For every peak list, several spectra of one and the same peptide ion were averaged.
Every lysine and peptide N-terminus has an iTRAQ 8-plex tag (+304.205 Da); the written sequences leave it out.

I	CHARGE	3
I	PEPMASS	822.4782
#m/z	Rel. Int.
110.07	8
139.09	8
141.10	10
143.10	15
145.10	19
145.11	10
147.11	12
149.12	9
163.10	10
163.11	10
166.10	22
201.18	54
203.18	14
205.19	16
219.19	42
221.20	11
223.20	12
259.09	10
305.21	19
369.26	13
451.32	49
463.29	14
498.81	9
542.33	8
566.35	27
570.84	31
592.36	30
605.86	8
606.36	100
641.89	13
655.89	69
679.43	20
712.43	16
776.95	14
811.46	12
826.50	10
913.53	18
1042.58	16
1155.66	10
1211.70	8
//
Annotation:
cleaved tag: 305.21
b1^2+: 369.26
y1: 451.32
b3^2+: 463.29
b4^2+: 498.81
b5^2+: 542.33
y2: 566.35
b6^2+: 570.84
b7^2+: 606.36
b8^2+: 655.89
y3: 679.43
b9^2+: 712.43
b10^2+: 776.95
b11-H2O^2+: 811.46
y4: 826.50
y5: 913.53
y6: 1042.58
y7: 1155.66
b7: 1211.70
Potential peptides:
- KGMASGAVIESFLDK, probability 99%
Matched intensity: 57%; Species: Escherichia coli; Order taken from the database: G2-M3

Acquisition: In terms of species, the sample is from Escherichia coli. Fragmented using HCD.